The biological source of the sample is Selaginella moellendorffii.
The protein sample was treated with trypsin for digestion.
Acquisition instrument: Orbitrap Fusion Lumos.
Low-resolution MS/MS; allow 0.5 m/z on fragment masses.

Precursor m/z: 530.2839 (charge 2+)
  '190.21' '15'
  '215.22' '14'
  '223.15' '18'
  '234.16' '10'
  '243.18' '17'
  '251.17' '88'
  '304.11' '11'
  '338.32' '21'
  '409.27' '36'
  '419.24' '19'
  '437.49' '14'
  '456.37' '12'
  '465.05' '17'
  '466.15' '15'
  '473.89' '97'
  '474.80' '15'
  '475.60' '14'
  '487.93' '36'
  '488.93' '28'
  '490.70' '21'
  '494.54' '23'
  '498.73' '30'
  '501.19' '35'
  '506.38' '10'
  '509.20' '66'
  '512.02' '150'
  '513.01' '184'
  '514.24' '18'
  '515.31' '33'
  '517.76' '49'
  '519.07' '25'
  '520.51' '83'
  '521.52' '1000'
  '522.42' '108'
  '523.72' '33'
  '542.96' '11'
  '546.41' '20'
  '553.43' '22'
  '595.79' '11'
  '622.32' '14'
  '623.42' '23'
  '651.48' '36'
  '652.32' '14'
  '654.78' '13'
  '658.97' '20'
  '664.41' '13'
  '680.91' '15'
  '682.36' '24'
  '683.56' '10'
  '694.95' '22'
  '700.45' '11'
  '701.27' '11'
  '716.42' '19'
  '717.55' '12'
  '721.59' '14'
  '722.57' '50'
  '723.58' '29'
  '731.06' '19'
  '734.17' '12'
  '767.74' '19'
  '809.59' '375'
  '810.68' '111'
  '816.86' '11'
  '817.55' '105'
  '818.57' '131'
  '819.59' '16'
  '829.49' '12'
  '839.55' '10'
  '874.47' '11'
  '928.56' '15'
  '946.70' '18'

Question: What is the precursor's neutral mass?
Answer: Using (m/z − 1.00728) × 2, the mass is 1058.553 Da.

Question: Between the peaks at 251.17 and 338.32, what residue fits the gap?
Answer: The difference is 87.15, which corresponds to serine (S), residue mass 87.03.

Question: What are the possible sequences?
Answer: LHSVVDSFR, 0.90

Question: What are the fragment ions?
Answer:
* 521.52 = precursor-H2O^2
* 809.59 = y7
* 810.68 = y7+i
* 473.89 = y8^2
* 251.17 = b2
* 722.57 = y6
* 651.48 = b6
* 409.27 = y3
* 723.58 = y6+i
* 338.32 = b3
* 652.32 = b6+i